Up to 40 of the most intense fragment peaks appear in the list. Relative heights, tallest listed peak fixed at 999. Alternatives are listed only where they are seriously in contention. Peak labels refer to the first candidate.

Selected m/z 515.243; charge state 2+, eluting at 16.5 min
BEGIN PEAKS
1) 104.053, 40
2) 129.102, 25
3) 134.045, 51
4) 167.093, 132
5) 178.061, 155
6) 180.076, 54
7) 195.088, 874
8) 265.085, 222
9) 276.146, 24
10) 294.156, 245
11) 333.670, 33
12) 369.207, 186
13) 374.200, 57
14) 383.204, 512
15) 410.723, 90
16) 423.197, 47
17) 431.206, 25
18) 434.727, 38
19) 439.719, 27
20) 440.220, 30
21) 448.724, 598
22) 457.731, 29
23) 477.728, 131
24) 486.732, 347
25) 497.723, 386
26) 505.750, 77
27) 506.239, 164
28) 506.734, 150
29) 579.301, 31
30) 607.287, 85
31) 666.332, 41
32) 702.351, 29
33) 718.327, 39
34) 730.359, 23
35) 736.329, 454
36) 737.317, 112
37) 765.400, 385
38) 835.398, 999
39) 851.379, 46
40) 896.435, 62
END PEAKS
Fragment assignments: 134.045 -> y1 +D, 265.085 -> y2 +M, 607.287 -> y5 +RSV, 736.329 -> y6 +E, 835.398 -> y7 +V, 486.732 -> y8++ +H, 195.088 -> b2 +GH, 294.156 -> b3 +V, 423.197 -> b4 +E, 579.301 -> b5 +R, 666.332 -> b6 +S, 333.670 -> b6++, 765.400 -> b7 +V, 383.204 -> b7++, 896.435 -> b8 +M, 448.724 -> b8++, 477.728 -> y8-H2O++, 276.146 -> b3-H2O, 374.200 -> b7-H2O++, 439.719 -> b8-H2O++, 167.093 -> a2, 506.239 -> prec-H2O++, 506.734 -> prec-NH3++, 104.053 -> Imm-M, 440.220 -> b8-H2O++ isotope
Top candidate: GHVERSVMD
Probability: 0.99
Matched intensity: 81%
Bonds covered: 8 of 8
Neutral mass: 1028.471 Da

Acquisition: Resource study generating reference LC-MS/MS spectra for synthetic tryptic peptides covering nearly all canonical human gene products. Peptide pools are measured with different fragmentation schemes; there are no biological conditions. Conditions of this sample: run type: standard. Note that fragmentation was by HCD. The peptides are synthetic standards.